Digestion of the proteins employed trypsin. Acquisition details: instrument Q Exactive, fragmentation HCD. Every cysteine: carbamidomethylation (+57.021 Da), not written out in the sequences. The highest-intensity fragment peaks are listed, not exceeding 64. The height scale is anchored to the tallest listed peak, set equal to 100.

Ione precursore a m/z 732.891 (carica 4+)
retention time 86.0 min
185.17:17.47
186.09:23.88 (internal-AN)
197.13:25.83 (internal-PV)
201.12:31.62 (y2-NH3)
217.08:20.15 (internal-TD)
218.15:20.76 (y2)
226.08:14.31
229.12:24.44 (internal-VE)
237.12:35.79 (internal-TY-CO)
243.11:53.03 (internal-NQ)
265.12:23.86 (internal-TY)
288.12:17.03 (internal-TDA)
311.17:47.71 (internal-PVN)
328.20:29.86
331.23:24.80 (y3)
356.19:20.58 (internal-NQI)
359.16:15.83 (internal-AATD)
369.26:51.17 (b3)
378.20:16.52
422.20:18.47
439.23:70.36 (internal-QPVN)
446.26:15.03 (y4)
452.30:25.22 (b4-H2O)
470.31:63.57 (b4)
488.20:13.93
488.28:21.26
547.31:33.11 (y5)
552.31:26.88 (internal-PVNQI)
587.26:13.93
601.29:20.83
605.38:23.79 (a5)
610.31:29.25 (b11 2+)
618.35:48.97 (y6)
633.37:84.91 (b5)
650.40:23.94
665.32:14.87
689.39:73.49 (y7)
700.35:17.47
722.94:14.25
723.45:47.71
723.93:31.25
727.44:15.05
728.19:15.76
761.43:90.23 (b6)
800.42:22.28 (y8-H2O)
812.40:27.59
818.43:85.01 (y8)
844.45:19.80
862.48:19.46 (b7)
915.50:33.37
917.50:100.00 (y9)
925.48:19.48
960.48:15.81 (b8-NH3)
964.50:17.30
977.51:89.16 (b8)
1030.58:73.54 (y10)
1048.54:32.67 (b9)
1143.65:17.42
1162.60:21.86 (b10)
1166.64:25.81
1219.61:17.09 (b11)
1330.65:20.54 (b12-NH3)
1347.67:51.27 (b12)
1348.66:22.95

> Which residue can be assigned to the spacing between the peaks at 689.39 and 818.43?
For a gap of 129.04, the match is glutamate (E), with residue mass 129.04.

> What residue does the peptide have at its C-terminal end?
Lysine, K.

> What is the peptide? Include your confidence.
RLVTYQTDANGQPVNQILVEAATDIAK
Estimated confidence: 99%

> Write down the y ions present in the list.
y2, y3, y4, y5, y6, y7, y8, y9 and y10.

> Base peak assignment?
m/z 917.50 is due to y9, that is, the last 9 residues (VEAATDIAK), charge 1+.